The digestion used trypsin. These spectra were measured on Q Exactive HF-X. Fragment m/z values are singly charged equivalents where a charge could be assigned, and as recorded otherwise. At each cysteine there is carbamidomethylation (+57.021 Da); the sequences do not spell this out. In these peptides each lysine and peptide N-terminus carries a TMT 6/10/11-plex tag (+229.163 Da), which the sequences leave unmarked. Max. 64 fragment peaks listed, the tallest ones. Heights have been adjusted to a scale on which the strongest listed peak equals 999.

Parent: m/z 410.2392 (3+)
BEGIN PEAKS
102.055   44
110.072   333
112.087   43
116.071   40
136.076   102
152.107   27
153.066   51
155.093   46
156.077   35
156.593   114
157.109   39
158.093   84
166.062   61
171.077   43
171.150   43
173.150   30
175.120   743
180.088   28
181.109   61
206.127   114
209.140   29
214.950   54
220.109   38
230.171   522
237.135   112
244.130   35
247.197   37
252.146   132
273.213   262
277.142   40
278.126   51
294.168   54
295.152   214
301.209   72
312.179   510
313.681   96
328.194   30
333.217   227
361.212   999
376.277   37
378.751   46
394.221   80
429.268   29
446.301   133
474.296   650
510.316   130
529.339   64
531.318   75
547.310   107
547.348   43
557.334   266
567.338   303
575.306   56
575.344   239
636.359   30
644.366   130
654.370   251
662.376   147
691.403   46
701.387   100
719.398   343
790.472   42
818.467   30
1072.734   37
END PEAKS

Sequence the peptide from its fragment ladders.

Precursor neutral mass is 1227.696 Da (m/z 410.2392, charge state 3+).

y series, C-terminal residue first, counted from water plus a proton (19.018):
y1 175.120: +156.102 = R
y2 312.179: +137.059 = H
y4 510.316: +198.137 = a gap consistent with V + V
y5 567.338: +57.022 = G
y6 654.370: +87.032 = S
From the final y ion to the whole peptide (MH+): 574.33 = an unread stretch

b ions in order from the N-terminus, measured from a proton (1.007):
b1 361.212: +360.205 = M with the terminal +229.16
b2 474.296: +113.084 = L/I
b3 575.344: +101.048 = T
b4 662.376: +87.032 = S
b5 719.398: +57.022 = G
b6 818.467: +99.069 = V
From the end of the b ladder to the whole peptide (MH+, less water): 392.23 = an unread stretch

Given the precursor mass, the b ion at 818.467 and the y ion at 312.179 break bonds that are 99.06 apart: V

matched_peptide = MLTSGVVHR; calculated_mass = 1227.696 Da. The ladders do not distinguish L from I.

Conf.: 99%
Annotation: 175.120 y1+; 312.179 y2+; 156.593 y2++; 206.127 y3++; 510.316 y4+; 567.338 y5+; 654.370 y6+; 361.212 b1+; 474.296 b2+; 575.344 b3+; 662.376 b4+; 719.398 b5+; 818.467 b6+; 157.109 y1-H2O+; 158.093 y1-NH3+; 294.168 y2-H2O+; 295.152 y2-NH3+; 394.221 y3-NH3+; 636.359 y6-H2O+; 557.334 b3-H2O+; 644.366 b4-H2O+; 701.387 b5-H2O+; 333.217 a1+; 446.301 a2+; 547.348 a3+; 691.403 a5+; 790.472 a6+; 209.140 int(VH-CO); 237.135 int(VH); 244.130 int(SGV); 110.072 imm(H); 112.087 imm(R-NH3); 230.171 cleaved tag